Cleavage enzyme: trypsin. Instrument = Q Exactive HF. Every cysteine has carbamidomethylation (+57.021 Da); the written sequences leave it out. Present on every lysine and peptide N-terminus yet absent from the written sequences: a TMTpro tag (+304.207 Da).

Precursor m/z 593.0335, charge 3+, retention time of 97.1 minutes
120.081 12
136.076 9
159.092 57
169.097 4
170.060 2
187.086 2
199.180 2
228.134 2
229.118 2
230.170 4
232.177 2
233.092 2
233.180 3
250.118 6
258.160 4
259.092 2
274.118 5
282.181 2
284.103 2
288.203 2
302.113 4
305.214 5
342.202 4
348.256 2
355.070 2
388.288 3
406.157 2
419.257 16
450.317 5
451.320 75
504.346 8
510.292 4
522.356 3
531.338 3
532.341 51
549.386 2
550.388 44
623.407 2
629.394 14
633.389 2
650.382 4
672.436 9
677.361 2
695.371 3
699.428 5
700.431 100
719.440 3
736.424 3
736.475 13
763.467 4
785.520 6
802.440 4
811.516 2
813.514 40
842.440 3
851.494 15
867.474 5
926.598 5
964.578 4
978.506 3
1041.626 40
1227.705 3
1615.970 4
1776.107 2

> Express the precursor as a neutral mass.
Applying (m/z − 1.00728) × 3 yields 1776.079 Da.

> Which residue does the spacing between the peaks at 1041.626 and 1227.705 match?
The separation is 186.079, consistent with tryptophan (W) at residue mass 186.079.

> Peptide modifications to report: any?
No reportable modification.

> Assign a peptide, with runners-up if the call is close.
1) NLPAILDWVK, probability 0.99

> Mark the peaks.
159.092,imm(W)
169.097,internal PA
229.118,internal LD
274.118,internal DW-CO
282.181,internal LPA
302.113,internal DW
305.214,tag ion
342.202,internal ILD
419.257,b1
451.320,y1
504.346,a2
510.292,internal PAILD
532.341,b2
550.388,y2
629.394,b3
672.436,a4
700.431,b4
719.440,y3-NH3
785.520,a5
813.514,b5
851.494,y4
926.598,b6
964.578,y5
1041.626,b7
1227.705,b8

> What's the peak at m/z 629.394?
m/z 629.394 = b3; the first 3 residues (NLP), charge 1+.

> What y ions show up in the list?
y1, y2, y4 and y5.

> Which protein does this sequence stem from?
Phosphatidylinositol-specific phospholipase C, X domain containing 2 (Plcxd2, A0ABK0LE24), residues 313 to 322.